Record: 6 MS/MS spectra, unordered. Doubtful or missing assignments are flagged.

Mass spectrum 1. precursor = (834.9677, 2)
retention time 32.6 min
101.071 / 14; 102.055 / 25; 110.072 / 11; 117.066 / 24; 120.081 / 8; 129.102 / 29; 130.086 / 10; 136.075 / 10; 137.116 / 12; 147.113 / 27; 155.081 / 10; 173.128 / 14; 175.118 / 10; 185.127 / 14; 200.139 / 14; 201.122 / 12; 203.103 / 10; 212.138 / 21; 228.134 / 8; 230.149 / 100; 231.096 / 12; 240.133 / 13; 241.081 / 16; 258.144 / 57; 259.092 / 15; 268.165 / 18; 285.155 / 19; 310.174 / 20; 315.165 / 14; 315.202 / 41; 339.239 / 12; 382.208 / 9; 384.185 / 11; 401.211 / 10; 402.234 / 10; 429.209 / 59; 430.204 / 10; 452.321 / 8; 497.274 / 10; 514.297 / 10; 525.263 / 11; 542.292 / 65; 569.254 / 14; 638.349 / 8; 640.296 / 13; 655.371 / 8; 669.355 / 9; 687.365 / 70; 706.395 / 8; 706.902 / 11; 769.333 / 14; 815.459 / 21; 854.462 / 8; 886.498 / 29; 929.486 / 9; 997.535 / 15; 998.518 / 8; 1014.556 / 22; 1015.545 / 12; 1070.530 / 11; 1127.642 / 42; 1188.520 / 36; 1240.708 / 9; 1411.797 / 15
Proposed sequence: (cam)-SLGNILQAKPTSSPAK (confidence 0.70)
Labelled peaks: 101.07 (imm. Q), 117.07 (a1), 129.10 (y1-H2O), 130.09 (y1-NH3), 147.11 (y1), 200.14 (y2-H2O), 201.12 (y2-NH3), 228.13 (internal NI), 230.15 (a2), 240.13 (b2-H2O), 258.14 (b2), 285.16 (internal LGN), 315.17 (b3), 315.20 (y3), 401.21 (a4), 402.23 (y4), 429.21 (b4), 514.30 (a5), 525.26 (b5-NH3), 542.29 (b5), 638.35 (b6-NH3), 655.37 (b6), 669.36 (y7-H2O), 687.37 (y7), 706.40 (y14²⁺), 706.90 (y14²⁺+i), 815.46 (y8), 886.50 (y9), 997.54 (y10-NH3), 1014.56 (y10), 1127.64 (y11), 1411.80 (y14)

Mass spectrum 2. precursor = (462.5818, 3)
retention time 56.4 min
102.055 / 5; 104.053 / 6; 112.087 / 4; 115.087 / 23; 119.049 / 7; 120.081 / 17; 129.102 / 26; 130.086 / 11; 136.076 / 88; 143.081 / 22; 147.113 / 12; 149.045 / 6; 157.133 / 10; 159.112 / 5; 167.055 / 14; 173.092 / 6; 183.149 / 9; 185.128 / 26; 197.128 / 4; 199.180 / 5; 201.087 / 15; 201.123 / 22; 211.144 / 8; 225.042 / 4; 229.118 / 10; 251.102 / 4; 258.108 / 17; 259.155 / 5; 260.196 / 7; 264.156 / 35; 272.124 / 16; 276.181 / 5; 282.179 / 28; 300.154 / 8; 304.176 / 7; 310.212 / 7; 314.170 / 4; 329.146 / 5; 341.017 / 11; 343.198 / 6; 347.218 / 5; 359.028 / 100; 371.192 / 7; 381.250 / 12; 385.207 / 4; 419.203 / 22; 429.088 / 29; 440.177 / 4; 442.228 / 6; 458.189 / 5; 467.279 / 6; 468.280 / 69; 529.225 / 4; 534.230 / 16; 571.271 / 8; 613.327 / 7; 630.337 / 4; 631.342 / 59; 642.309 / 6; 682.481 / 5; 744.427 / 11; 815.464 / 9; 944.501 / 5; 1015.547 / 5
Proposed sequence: AADIAEALYSVPR(+10) (confidence 0.99)
Molecular formula: C55[13C]6H98N12[15N]4O20
Labelled peaks: 102.06 (imm. E), 115.09 (a2), 136.08 (imm. Y), 143.08 (b2), 173.09 (internal AE-CO), 185.13 (y1), 197.13 (internal VP), 201.09 (internal AE), 201.12 (internal DI-CO), 229.12 (internal DI), 251.10 (internal YS), 258.11 (b3), 272.12 (internal AEA), 282.18 (y2), 300.15 (internal ADI), 314.17 (internal IAE), 343.20 (a4), 371.19 (b4), 381.25 (y3), 385.21 (internal IAEA), 442.23 (b5), 468.28 (y4), 571.27 (b6), 613.33 (y5-H2O), 631.34 (y5), 642.31 (b7), 744.43 (y6), 815.46 (y7), 944.50 (y8), 1015.55 (y9)

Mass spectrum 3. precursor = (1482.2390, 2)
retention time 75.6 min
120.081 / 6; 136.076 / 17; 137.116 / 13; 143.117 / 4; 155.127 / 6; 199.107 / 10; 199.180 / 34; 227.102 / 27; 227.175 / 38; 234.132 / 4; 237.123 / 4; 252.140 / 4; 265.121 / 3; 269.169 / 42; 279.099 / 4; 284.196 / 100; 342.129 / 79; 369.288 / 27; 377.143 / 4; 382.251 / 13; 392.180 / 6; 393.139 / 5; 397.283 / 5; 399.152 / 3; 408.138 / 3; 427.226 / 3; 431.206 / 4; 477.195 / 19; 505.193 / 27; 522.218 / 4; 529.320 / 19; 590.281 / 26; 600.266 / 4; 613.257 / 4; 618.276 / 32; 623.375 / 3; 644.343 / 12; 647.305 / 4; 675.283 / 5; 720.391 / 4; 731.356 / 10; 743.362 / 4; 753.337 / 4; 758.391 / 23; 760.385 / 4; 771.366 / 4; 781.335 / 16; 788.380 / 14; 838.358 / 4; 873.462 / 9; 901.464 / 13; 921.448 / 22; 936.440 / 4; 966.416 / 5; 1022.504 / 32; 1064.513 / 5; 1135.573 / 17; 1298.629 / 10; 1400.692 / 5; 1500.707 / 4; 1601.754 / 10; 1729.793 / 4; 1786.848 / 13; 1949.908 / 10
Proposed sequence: LLGLPEDYLYGQTTTYLTYNDFINK(+8) (confidence 0.99)
Molecular formula: C132[13C]6H203N27[15N]2O43
Labelled peaks: 120.08 (imm. F), 136.08 (imm. Y), 137.12 (y1-H2O), 155.13 (y1), 199.11 (internal PE-CO), 199.18 (a2), 227.10 (internal PE), 227.18 (b2), 252.14 (y2-NH3), 269.17 (y2), 279.10 (internal DY), 284.20 (b3), 342.13 (internal PED), 369.29 (a4), 377.14 (internal NDF), 382.25 (y3), 392.18 (internal DYL), 393.14 (internal YND), 397.28 (b4), 408.14 (internal EDY), 505.19 (internal PEDY), 529.32 (y4), 618.28 (internal PEDYL), 623.38 (b6), 644.34 (y5), 720.39 (b7-H2O), 758.39 (y6), 781.34 (internal PEDYLY), 901.46 (b8), 921.45 (y7), 1022.50 (y8), 1135.57 (y9), 1298.63 (y10), 1786.85 (y15), 1949.91 (y16)

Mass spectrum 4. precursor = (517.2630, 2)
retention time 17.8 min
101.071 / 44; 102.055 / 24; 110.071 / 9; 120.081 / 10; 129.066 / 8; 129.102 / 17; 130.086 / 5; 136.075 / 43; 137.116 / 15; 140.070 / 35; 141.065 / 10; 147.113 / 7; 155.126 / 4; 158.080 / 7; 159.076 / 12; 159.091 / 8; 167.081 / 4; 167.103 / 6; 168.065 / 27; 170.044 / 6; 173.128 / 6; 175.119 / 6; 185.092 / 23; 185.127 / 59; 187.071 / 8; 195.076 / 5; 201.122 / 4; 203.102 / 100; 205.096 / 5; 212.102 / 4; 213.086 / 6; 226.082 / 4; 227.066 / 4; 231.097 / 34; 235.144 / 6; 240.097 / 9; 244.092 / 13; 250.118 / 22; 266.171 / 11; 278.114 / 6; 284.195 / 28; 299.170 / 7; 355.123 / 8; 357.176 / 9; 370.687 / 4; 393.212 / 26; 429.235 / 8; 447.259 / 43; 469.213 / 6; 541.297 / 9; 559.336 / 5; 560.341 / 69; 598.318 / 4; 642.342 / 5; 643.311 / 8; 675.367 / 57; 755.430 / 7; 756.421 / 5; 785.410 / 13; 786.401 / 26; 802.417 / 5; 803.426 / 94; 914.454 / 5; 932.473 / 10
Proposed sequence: TEQDLYVR(+10) (confidence 0.99)
Molecular formula: C38[13C]6H70N8[15N]4O16
Labelled peaks: 101.07 (imm. Q), 102.06 (imm. E), 136.08 (imm. Y), 185.13 (y1), 203.10 (a2), 213.09 (b2-H2O), 231.10 (b2), 244.09 (internal QD), 284.20 (y2), 357.18 (internal QDL), 393.21 (y6-H2O²⁺), 447.26 (y3), 560.34 (y4), 675.37 (y5), 785.41 (y6-H2O), 786.40 (y6-NH3), 803.43 (y6), 914.45 (y7-H2O), 932.47 (y7)

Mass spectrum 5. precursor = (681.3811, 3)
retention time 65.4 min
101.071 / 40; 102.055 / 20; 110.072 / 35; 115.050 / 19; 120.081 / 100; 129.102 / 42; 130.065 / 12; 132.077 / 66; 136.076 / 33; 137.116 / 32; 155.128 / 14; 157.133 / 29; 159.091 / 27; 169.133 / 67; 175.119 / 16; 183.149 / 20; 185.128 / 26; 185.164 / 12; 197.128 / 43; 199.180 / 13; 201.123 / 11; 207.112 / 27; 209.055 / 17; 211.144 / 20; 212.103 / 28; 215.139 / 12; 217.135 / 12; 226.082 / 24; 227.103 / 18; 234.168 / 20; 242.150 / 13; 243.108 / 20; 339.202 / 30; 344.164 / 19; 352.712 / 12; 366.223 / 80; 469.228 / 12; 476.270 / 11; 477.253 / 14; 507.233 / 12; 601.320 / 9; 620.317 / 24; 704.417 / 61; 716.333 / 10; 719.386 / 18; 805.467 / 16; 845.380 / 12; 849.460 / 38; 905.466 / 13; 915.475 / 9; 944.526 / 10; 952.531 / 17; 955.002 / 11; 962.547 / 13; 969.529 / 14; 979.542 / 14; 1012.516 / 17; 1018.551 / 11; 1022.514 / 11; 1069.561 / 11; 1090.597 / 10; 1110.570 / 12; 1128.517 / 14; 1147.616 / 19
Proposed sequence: FPK(+8)PELEIQFTPLQPNK(+8) (confidence 0.90)
Molecular formula: C84[13C]12H148N18[15N]4O26
Labelled peaks: 101.07 (imm. Q), 102.06 (imm. E), 120.08 (imm. F), 137.12 (y1-H2O), 155.13 (y1), 217.14 (a2), 339.20 (internal PLQ), 352.71 (y6²⁺), 366.22 (y3), 469.23 (internal PELE), 476.27 (y4-H2O), 477.25 (y4-NH3), 704.42 (y6), 805.47 (y7), 849.46 (b7), 952.53 (y8), 962.55 (b8), 1090.60 (b9)

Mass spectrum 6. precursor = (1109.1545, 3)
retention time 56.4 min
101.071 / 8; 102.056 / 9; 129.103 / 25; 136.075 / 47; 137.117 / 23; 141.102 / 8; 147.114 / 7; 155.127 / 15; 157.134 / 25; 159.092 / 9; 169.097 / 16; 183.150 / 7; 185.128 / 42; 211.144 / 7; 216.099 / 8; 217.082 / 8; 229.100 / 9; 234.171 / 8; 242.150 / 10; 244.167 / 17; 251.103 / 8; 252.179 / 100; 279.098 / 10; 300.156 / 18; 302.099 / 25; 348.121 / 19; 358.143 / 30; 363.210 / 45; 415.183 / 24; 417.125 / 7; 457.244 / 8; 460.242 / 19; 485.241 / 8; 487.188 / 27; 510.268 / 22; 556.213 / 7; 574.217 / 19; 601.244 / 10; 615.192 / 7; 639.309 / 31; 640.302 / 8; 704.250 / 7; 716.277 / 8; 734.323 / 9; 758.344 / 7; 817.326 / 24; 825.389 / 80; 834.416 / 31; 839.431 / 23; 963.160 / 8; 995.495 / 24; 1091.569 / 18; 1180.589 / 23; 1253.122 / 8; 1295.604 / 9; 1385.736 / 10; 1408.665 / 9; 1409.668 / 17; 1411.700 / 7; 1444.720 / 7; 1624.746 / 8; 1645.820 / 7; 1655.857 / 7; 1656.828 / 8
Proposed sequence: LADDADDTPMEESALQNTNNANGIWEEEPK(+8) (confidence 0.90)
Molecular formula: C131[13C]6H209N35[15N]2O57S
Labelled peaks: 101.07 (imm. Q), 102.06 (imm. E), 137.12 (y1-H2O), 155.13 (y1), 157.13 (a2), 159.09 (imm. W), 185.13 (b2), 216.10 (internal NT), 217.08 (internal DT), 229.10 (internal PM), 234.17 (y2-H2O), 242.15 (internal LQ), 252.18 (y2), 300.16 (b3), 302.10 (internal ADD), 358.14 (internal PME), 363.21 (y3-H2O), 415.18 (b4), 417.13 (internal DDAD), 457.24 (internal LQNT), 487.19 (internal PMEE), 510.27 (y4), 574.22 (internal WEEE), 601.24 (b6), 639.31 (y5), 716.28 (b7), 817.33 (b8), 825.39 (y6), 995.50 (y8), 1180.59 (y10), 1408.67 (y12)

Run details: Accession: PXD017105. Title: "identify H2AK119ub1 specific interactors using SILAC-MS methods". Sample from Homo sapiens. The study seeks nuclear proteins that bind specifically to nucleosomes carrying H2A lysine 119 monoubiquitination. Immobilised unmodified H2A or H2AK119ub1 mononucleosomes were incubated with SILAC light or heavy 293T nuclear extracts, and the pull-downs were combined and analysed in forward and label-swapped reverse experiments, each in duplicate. Recorded for this sample: strain: HEK293T; material: nuclear extract pull-down; extract: mononucleosome pull-down, in-gel digest; bait: H2AK119ub1 mononucleosome and unmodified H2A mononucleosome mixed. The peptides come from proteins digested with trypsin. Note that the data were acquired on Q Exactive with HCD fragmentation.